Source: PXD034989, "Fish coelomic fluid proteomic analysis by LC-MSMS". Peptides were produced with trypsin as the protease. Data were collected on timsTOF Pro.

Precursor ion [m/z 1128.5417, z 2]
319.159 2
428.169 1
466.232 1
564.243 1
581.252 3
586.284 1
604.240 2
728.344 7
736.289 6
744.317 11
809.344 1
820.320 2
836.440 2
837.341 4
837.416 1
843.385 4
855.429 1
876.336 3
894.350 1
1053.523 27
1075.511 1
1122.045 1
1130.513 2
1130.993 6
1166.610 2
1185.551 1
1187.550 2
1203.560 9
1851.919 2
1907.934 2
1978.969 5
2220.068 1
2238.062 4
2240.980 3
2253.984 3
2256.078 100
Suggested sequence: YNAGASGDTGPVIPIVYDFGDK - 99%
Precursor mass error: -2.6 ppm | Share of listed intensity explained: 82% | Backbone bonds with an ion: 13 of 21 | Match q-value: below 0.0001 | Source protein: Intelectin (LOC106572192, A0A1S3MFB1) | Observed mass: 2255.069 Da
Identified fragments:
319.159 2 y3
428.169 1 unassigned
466.232 1 y4
564.243 1 b6
581.252 3 y5
586.284 1 unassigned
604.240 2 b7-NH3
728.344 7 unassigned
736.289 6 b8
744.317 11 y6
809.344 1 a9
820.320 2 b9-NH3
836.440 2 unassigned
837.341 4 b9
837.416 1 unassigned
843.385 4 y7
855.429 1 unassigned
876.336 3 b10-H2O
894.350 1 b10
1053.523 27 y9
1075.511 1 unassigned
1122.045 1 unassigned
1130.513 2 unassigned
1130.993 6 unassigned
1166.610 2 y10
1185.551 1 b13-H2O
1187.550 2 unassigned
1203.560 9 b13
1851.919 2 unassigned
1907.934 2 y19
1978.969 5 y20
2220.068 1 unassigned
2238.062 4 unassigned
2240.980 3 unassigned
2253.984 3 unassigned
2256.078 100 precursor